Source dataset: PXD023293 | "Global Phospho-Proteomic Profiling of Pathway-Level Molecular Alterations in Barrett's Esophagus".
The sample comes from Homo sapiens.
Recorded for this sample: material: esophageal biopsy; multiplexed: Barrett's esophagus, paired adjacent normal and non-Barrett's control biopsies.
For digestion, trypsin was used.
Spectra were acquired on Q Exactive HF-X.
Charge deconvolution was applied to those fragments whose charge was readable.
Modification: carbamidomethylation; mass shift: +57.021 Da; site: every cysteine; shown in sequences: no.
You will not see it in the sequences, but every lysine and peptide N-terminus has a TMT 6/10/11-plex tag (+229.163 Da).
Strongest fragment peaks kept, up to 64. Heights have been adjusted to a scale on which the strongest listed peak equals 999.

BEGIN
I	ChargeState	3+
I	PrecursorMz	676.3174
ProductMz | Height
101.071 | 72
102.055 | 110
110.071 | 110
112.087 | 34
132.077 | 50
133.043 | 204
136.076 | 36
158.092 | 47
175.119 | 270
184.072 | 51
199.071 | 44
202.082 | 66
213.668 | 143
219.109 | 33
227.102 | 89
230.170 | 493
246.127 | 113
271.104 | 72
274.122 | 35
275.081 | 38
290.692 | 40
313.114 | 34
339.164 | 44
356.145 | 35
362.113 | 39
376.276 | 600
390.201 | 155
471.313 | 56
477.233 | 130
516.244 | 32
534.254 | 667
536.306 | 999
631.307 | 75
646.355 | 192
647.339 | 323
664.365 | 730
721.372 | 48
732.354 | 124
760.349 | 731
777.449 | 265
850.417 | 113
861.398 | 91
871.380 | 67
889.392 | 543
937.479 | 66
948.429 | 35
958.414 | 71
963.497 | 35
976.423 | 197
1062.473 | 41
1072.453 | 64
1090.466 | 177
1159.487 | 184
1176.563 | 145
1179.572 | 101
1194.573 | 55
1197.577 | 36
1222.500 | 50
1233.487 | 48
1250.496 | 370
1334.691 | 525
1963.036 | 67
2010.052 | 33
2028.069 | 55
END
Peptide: CSGPEESNCLQCK
Certainty: firm
Mods: only the fixed ones
Molecular formula: C75[13C]8H137N21[15N]2O29S3
Calculated mass: 2025.9324 Da
Mass error: -1.0 ppm
Backbone bonds with an ion: 12 of 12
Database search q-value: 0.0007
Organism: Homo sapiens
Interpreted peaks: 376.28 y1, 536.31 y2, 664.37 y3, 777.45 y4, 937.48 y5, 390.20 b1, 477.23 b2, 534.25 b3, 631.31 b4, 760.35 b5, 889.39 b6, 976.42 b7, 1090.47 b8, 1250.50 b9, 646.36 y3-H2O, 647.34 y3-NH3, 516.24 b3-H2O, 871.38 b6-H2O, 958.41 b7-H2O, 1072.45 b8-H2O, 732.35 a5, 861.40 a6, 948.43 a7, 1062.47 a8, 1222.50 a9, 184.07 int SN-H2O, 202.08 int SN, 227.10 int PE, 246.13 int CL-CO, 274.12 int CL, 275.08 int NC, 356.15 int PEE, 362.11 int SNC, 101.07 immonium Q, 102.06 immonium E, 133.04 immonium C(cam), 230.17 tag ion